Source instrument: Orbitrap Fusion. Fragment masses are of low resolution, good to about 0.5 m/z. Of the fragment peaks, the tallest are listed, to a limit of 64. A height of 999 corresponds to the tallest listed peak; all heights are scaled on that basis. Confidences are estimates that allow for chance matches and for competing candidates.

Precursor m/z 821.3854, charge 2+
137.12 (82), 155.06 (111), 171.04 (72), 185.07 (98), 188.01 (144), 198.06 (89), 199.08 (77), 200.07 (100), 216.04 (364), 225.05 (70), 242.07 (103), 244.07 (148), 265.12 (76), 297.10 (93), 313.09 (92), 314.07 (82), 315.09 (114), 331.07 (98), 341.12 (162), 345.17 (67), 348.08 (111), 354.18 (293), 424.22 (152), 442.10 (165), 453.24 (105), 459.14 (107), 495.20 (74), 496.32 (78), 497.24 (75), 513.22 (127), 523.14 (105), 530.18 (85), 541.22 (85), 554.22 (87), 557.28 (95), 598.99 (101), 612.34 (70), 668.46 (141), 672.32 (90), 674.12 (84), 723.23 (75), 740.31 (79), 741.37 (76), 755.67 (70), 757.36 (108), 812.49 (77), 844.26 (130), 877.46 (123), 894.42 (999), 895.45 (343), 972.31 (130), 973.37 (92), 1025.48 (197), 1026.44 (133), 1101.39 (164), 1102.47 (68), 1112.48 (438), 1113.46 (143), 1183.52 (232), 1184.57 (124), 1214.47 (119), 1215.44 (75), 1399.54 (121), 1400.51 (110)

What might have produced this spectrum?
NTDQASMPENTVAQK(+8.01) 0.99

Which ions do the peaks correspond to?
137.12: y1-H2O | 155.06: y1 | 188.01: a2 | 198.06: b2-H2O | 216.04: b2 | 265.12: y2-H2O | 313.09: b3-H2O | 331.07: b3 | 354.18: y3 | 442.10: b4-NH3 | 453.24: y4 | 459.14: b4 | 513.22: b5-NH3 or y9++ | 530.18: b5 | 554.22: y5 | 668.46: y6 | 812.49: prec-H2O++ | 877.46: y8-NH3 | 894.42: y8 | 895.45: y8 13C | 1025.48: y9 | 1026.44: y9 13C | 1112.48: y10 | 1113.46: y10 13C | 1183.52: y11 | 1184.57: y11 13C

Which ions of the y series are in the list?
y1, y3, y4, y5, y6, y8, y9, y10 and y11.

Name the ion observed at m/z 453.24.
m/z 453.24 represents y4, namely the last 4 residues (VAQK), charge 1+.